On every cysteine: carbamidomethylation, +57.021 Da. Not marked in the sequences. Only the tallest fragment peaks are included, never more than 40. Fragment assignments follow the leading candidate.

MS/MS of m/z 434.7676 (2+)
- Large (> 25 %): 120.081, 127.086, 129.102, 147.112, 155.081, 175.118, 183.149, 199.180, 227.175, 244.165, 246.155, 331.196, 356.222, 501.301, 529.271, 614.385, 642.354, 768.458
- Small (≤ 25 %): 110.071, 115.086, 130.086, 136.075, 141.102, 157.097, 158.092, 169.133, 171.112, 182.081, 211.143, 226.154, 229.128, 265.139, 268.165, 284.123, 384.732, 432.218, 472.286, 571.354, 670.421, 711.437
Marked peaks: {"y1 +R": 175.118, "y2 +A": 246.155, "y4 +AD": 432.218, "y5 +P": 529.271, "y5^2": 265.139, "y6 +L": 642.354, "b2 +LI": 227.175, "y1-NH3": 158.092, "y2-NH3": 229.128, "a2": 199.180, "internal PAD": 284.123}
Top hit: LILPADAR (good)
Mods: none
Formula: C39H69N11O11
Calculated monoisotopic mass: 867.5178 Da
Mass error: +3.3 ppm
Matched intensity: 33%
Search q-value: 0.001
From protein: 1-phosphatidylinositol-5-phosphate 4-kinase (bma-ppk-2, A0A0K0JP72)
Location: 241-248
Neutral mass: 867.521 Da
Probably co-isolated: VGPLGLSPK, charge 2, m/z 434.27; its peaks: y1 147.112, b2 157.097, y2 244.165, y3 331.196, y5 501.301, y6 614.385, y7 711.437, y8 768.458

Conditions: Sample from Brugia malayi. Conditions of this sample: material: microfilariae; time: microfilariae; treatment: PNGase F deglycosylation in 18O water; extract: total tryptic peptides (no enrichment). The proteins were cleaved with trypsin. Instrument and fragmentation method: Q Exactive, HCD.